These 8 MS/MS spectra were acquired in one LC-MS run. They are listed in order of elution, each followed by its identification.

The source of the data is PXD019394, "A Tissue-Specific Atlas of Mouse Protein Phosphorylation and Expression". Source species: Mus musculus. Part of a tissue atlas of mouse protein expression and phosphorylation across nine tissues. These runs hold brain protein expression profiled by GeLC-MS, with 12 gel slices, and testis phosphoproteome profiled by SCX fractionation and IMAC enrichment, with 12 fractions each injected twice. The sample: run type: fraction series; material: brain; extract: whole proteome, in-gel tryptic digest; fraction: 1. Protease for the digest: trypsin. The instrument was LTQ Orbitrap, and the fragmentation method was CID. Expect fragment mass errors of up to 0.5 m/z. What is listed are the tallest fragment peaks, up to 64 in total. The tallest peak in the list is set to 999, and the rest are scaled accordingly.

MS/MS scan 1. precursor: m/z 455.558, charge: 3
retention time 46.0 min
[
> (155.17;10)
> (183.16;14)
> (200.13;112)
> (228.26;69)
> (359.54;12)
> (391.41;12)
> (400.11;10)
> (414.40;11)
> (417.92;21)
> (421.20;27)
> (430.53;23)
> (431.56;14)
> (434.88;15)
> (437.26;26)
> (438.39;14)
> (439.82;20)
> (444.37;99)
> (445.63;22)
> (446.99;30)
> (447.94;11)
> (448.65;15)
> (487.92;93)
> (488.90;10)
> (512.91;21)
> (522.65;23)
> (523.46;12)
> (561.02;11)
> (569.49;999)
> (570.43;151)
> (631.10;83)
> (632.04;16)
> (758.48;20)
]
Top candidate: NIYFVDHVSDR
Confidence in the match: 90%
Monoisotopic mass: 1363.6521 Da
Backbone bonds with an ion: 4 of 10
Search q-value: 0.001
Residues the ladder does not order: F4-H7, V8-R11
Assignments: 487.92 [y8(2+)], 569.49 [y9(2+)], 417.92 [y10(3+)], 228.26 [b2], 445.63 [b7(2+)], 200.13 [a2]

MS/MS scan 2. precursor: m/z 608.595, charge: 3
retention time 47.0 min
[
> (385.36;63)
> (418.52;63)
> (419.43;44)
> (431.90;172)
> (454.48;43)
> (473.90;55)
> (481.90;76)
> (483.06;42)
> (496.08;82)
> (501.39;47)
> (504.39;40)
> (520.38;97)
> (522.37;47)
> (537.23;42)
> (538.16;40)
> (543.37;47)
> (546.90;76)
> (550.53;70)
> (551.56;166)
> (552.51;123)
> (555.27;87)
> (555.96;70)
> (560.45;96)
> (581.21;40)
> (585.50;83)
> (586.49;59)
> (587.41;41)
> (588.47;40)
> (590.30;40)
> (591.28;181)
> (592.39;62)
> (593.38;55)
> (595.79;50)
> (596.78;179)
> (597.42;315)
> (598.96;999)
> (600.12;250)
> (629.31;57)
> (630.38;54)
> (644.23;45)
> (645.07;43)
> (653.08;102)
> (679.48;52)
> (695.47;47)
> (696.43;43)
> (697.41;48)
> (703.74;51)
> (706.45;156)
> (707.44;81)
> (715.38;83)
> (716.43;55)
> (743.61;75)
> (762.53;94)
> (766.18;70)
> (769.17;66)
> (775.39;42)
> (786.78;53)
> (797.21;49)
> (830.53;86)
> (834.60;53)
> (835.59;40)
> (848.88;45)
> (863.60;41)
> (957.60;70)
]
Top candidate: EM[Oxidation]QYFM[Oxidation]QQWTGTNK
Confidence in the match: 90%
Monoisotopic mass: 1822.7655 Da
Backbone bonds with an ion: 5 of 13
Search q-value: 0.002
Residues the ladder does not order: E1-F5, T10-K14
Assignments: 520.38 [y5], 706.45 [y6], 834.60 [y7], 555.27 [y9(2+)], 715.38 [b5], 431.90 [b6(2+)], 496.08 [b7(2+)], 653.08 [b9(2+)], 830.53 [b13-H2O(2+)], 707.44 [y6 isotope]

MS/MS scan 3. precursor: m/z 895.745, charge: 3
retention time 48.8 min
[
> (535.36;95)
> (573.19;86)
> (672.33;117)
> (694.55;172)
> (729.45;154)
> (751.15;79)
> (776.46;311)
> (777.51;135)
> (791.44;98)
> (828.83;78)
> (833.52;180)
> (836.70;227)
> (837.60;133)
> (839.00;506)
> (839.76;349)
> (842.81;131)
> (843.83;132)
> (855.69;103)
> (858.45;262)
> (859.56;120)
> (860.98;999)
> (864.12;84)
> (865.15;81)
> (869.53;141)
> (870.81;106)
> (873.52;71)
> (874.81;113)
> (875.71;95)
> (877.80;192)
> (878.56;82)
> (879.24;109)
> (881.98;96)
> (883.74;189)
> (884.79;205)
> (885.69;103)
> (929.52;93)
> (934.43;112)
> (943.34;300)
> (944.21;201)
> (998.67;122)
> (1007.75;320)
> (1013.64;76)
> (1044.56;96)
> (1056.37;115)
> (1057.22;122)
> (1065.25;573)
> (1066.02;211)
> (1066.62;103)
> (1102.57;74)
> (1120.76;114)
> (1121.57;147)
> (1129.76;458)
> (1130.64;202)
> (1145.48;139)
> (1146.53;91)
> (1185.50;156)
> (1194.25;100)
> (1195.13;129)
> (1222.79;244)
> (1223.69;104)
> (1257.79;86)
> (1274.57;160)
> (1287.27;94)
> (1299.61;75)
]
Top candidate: LGAGEEDEVNGNLLETDAEGHSEATK
Confidence in the match: 99%
Monoisotopic mass: 2684.2049 Da
Backbone bonds with an ion: 16 of 25
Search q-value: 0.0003
Residues the ladder does not order: L1-G2, D7-E8, V9-N10, G11-N12, G20-H21, S22-K26
Assignments: 535.36 [y5], 729.45 [y7], 858.45 [y8], 929.52 [y9], 1044.56 [y10], 1145.48 [y11], 1274.57 [y12], 694.55 [y13(2+)], 751.15 [y14(2+)], 836.70 [y16(2+)], 943.34 [y18(2+)], 1065.25 [y20(2+)], 1129.76 [y21(2+)], 1194.25 [y22(2+)], 1222.79 [y23(2+)], 839.00 [y24(3+)], 1185.50 [b12], 672.33 [y6 or b7], 998.67 [b20-H2O(2+) or y19-H2O(2+)], 1007.75 [y19(2+) or b20(2+)], 859.56 [y8 isotope], 1146.53 [y11 isotope]

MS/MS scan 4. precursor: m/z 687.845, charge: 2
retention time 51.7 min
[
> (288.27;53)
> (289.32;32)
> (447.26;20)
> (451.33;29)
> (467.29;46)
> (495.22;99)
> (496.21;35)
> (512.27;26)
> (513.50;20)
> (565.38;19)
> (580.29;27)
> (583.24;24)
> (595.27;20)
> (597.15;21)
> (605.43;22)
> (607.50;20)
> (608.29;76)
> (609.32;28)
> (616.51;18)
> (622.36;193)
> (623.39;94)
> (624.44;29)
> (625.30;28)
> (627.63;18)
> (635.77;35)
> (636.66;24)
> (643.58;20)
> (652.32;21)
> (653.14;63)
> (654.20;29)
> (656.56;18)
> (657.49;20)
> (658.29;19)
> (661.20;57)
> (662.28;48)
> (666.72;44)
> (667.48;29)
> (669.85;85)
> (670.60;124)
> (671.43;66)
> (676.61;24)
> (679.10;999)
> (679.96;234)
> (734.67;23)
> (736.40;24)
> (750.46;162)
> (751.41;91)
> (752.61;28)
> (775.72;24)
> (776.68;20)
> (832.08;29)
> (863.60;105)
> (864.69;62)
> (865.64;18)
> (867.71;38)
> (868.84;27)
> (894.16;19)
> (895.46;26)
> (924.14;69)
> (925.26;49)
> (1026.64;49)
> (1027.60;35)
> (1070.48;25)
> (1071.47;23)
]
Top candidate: QGYYLQGNYLR
Confidence in the match: 99%
Monoisotopic mass: 1373.6728 Da
Backbone bonds with an ion: 7 of 10
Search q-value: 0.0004
Residues the ladder does not order: Q1-Y3, L10-R11
Assignments: 288.27 [y2], 451.33 [y3], 565.38 [y4], 622.36 [y5], 750.46 [y6], 863.60 [y7], 1026.64 [y8], 512.27 [b4], 605.43 [y5-NH3], 495.22 [b4-NH3], 608.29 [b5-NH3], 736.40 [b6-NH3], 1070.48 [b9-NH3], 679.10 [p-H2O(2+)], 496.21 [b4-NH3 isotope], 609.32 [b5-NH3 isotope], 623.39 [y5 isotope], 751.41 [y6 isotope], 864.69 [y7 isotope], 1027.60 [y8 isotope]

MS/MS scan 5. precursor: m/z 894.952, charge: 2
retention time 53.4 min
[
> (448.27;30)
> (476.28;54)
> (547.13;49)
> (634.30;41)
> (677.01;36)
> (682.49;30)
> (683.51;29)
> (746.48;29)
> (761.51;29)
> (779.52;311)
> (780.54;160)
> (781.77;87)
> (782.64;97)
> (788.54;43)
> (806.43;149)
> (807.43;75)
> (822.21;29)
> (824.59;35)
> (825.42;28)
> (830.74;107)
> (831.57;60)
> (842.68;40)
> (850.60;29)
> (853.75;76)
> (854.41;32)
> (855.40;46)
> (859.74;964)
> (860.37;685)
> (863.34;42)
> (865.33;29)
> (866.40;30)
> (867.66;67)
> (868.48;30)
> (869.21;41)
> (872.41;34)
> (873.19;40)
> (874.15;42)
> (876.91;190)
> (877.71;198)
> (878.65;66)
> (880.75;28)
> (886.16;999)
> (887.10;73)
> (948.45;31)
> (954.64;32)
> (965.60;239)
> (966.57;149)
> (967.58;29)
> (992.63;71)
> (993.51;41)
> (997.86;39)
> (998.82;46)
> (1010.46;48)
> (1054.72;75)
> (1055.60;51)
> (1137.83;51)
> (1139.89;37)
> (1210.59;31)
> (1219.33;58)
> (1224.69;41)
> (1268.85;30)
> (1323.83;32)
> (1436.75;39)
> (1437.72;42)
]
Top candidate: EPPLGASGDWPPHLSTK
Confidence in the match: 99%
Monoisotopic mass: 1787.8842 Da
Backbone bonds with an ion: 6 of 16
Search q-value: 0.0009
Residues the ladder does not order: P2-A6, S7-D9, P12-H13, L14-K17
Assignments: 448.27 [y4], 682.49 [y6], 779.52 [y7], 965.60 [y8], 1224.69 [y11], 830.74 [y16(2+)], 824.59 [b9], 1010.46 [b10], 761.51 [y7-H2O], 476.28 [b5-H2O], 634.30 [b7-H2O], 806.43 [b9-H2O], 992.63 [b10-H2O], 1436.75 [b14-H2O], 886.16 [p-H2O(2+)], 780.54 [y7 isotope], 807.43 [b9-H2O isotope], 966.57 [y8 isotope], 993.51 [b10-H2O isotope]

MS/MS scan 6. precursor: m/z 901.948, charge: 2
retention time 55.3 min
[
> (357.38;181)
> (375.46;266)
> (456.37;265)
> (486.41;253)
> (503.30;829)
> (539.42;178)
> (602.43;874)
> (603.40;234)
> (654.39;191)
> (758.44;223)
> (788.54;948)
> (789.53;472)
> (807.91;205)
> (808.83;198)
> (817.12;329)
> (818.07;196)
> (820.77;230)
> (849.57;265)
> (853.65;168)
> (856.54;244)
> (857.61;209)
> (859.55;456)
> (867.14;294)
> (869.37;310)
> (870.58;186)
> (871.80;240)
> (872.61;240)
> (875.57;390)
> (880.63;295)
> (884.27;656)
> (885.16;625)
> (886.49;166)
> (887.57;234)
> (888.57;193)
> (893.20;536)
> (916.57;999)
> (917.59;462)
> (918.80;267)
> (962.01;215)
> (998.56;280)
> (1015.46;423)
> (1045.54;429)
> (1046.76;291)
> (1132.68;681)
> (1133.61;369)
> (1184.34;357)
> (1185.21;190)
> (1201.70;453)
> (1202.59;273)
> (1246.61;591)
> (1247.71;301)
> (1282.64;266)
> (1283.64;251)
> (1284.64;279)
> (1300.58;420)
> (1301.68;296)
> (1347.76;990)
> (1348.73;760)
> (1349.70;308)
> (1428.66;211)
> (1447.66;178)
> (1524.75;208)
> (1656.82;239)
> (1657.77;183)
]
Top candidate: AVGEVTNSEGAWVQLDK
Confidence in the match: 99%
Monoisotopic mass: 1801.8846 Da
Backbone bonds with an ion: 12 of 16
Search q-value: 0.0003
Residues the ladder does not order: A1-V2, G3-V5, L15-D16
Assignments: 375.46 [y3], 503.30 [y4], 602.43 [y5], 788.54 [y6], 859.55 [y7], 916.57 [y8], 1045.54 [y9], 1132.68 [y10], 1246.61 [y11], 1347.76 [y12], 817.12 [y15(2+)], 456.37 [b5], 758.44 [b8], 887.57 [b9], 1015.46 [b11], 1201.70 [b12], 1300.58 [b13], 1428.66 [b14], 1656.82 [b16], 486.41 [y4-NH3], 539.42 [b6-H2O], 654.39 [b7-NH3], 998.56 [b11-NH3], 1282.64 [b13-H2O], 1524.75 [b15-NH3], 357.38 [b4 or y3-H2O], 893.20 [p-H2O(2+)], 603.40 [y5 isotope], 789.53 [y6 isotope], 917.59 [y8 isotope], 1133.61 [y10 isotope], 1202.59 [b12 isotope], 1247.71 [y11 isotope], 1301.68 [b13 isotope], 1348.73 [y12 isotope], 1657.77 [b16 isotope]

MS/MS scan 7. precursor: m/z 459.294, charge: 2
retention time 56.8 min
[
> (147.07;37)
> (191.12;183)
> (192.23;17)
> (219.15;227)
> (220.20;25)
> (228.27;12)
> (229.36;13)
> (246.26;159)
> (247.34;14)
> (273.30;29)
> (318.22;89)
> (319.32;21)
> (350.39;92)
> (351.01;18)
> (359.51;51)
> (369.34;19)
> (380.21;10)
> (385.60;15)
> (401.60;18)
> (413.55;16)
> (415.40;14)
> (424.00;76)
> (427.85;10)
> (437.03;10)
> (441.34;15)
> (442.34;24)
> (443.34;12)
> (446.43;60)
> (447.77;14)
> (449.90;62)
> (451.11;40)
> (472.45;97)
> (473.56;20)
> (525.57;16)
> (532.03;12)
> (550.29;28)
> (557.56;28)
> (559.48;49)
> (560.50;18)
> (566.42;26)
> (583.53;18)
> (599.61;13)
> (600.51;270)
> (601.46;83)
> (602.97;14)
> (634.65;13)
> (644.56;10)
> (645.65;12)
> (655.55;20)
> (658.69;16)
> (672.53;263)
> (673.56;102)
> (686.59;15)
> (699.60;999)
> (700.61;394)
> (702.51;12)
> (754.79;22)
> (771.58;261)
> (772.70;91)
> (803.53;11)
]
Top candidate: AFVQILVK
Confidence in the match: 99%
Monoisotopic mass: 916.5746 Da
Backbone bonds with an ion: 7 of 7
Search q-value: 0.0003
Residues the ladder does not order: none
Assignments: 147.07 [y1], 246.26 [y2], 359.51 [y3], 472.45 [y4], 600.51 [y5], 699.60 [y6], 350.39 [y6(2+)], 424.00 [y7(2+)], 219.15 [b2], 318.22 [b3], 446.43 [b4], 559.48 [b5], 672.53 [b6], 771.58 [b7], 655.55 [b6-NH3], 191.12 [a2], 473.56 [y4 isotope], 560.50 [b5 isotope], 601.46 [y5 isotope], 673.56 [b6 isotope], 700.61 [y6 isotope], 772.70 [b7 isotope]

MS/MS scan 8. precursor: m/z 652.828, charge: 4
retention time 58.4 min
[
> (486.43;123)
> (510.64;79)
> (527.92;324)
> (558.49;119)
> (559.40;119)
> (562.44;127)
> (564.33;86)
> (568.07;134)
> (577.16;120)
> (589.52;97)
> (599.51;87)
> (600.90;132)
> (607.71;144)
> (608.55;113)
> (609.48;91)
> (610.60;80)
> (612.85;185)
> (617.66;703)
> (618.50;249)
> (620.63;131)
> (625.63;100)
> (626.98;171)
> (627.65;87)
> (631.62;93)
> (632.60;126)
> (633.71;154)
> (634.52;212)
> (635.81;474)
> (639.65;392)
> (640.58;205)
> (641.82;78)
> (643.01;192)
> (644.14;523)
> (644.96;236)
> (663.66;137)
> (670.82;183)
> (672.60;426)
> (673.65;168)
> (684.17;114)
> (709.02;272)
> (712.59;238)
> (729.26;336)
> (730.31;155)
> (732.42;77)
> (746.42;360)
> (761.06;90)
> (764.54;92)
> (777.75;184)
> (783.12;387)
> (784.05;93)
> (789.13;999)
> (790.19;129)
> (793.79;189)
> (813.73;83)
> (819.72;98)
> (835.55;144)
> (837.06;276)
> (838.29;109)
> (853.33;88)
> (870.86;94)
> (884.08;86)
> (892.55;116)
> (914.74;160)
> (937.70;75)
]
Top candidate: DEQLLHLSSELESSHNQVQSISK
Confidence in the match: 99%
Monoisotopic mass: 2607.2776 Da
Backbone bonds with an ion: 5 of 22
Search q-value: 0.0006
Residues the ladder does not order: D1-Q3, L4-S8, S9-E10, E12-V18, Q19-K23
Assignments: 562.44 [y5], 672.60 [y12(2+)], 729.26 [y13(2+)], 837.06 [y15(2+)], 746.42 [y20(3+)], 732.42 [b13-H2O(2+)], 789.13 [y21(3+) or y7]